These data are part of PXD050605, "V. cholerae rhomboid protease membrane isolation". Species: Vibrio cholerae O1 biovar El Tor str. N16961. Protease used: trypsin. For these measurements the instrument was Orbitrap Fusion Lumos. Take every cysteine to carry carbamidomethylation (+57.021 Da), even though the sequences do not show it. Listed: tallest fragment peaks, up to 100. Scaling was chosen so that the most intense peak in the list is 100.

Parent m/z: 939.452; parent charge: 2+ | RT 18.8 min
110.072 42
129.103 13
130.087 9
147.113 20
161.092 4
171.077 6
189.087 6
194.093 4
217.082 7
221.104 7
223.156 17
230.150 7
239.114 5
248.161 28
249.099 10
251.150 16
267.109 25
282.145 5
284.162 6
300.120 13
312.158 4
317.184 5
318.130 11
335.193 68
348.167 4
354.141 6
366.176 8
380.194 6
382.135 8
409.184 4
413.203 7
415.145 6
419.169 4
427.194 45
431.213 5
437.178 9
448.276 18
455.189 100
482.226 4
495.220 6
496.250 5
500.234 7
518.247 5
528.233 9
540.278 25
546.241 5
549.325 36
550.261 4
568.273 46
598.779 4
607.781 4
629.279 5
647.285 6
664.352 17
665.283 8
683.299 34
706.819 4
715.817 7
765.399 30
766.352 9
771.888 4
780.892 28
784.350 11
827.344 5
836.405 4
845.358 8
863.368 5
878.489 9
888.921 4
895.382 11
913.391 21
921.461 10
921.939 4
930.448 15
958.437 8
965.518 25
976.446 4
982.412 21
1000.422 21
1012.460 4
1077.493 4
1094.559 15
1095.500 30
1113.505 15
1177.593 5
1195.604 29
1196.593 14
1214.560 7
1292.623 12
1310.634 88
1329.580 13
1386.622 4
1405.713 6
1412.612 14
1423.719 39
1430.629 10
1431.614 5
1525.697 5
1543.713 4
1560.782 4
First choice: TSEHIDTESITDTISTK
How sure: near certain, 99%
Monoisotopic mass: 1876.8902 Da | Cleavages seen: 16 of 16 | Protein: Penicillin-binding protein activator LpoB (VC_1894, Q9KQV4) | Location: 79-95 | Protein's organism: Vibrio cholerae | Measured neutral mass: 1876.889 Da | Residues whose order the peaks leave open: none
Assignments:
- 147.113: y1
- 248.161: y2
- 335.193: y3
- 448.276: y4
- 549.325: y5
- 664.352: y6
- 765.399: y7
- 878.489: y8
- 965.518: y9
- 1094.559: y10
- 1195.604: y11
- 1310.634: y12
- 1423.719: y13
- 1560.782: y14
- 780.892: y14^2
- 888.921: y16^2
- 189.087: b2
- 318.130: b3
- 455.189: b4
- 568.273: b5
- 683.299: b6
- 784.350: b7
- 913.391: b8
- 1000.422: b9
- 1113.505: b10
- 1214.560: b11
- 607.781: b11^2
- 1329.580: b12
- 1430.629: b13
- 715.817: b13^2
- 1543.713: b14
- 129.103: y1-H2O
- 130.087: y1-NH3
- 230.150: y2-H2O
- 317.184: y3-H2O
- 1177.593: y11-H2O
- 1292.623: y12-H2O
- 1405.713: y13-H2O
- 771.888: y14-H2O^2
- 836.405: y15-H2O^2
- 171.077: b2-H2O
- 300.120: b3-H2O
- 437.178: b4-H2O
- 550.261: b5-H2O
- 895.382: b8-H2O
- 982.412: b9-H2O
- 1095.500: b10-H2O
- 598.779: b11-H2O^2
- 1412.612: b13-H2O
- 706.819: b13-H2O^2
- 1525.697: b14-H2O
- 161.092: a2
- 427.194: a4
- 540.278: a5
- 930.448: precursor-H2O^2
- 217.082: int SE
- 223.156: int HI-CO
- 239.114: int EH-CO
- 249.099: int EH-H2O
- 251.150: int HI
- 267.109: int EH
- 354.141: int SEH
- 366.176: int HID
- 380.194: int EHI
- 431.213: int TESI
- 495.220: int EHID
- 110.072: imm. H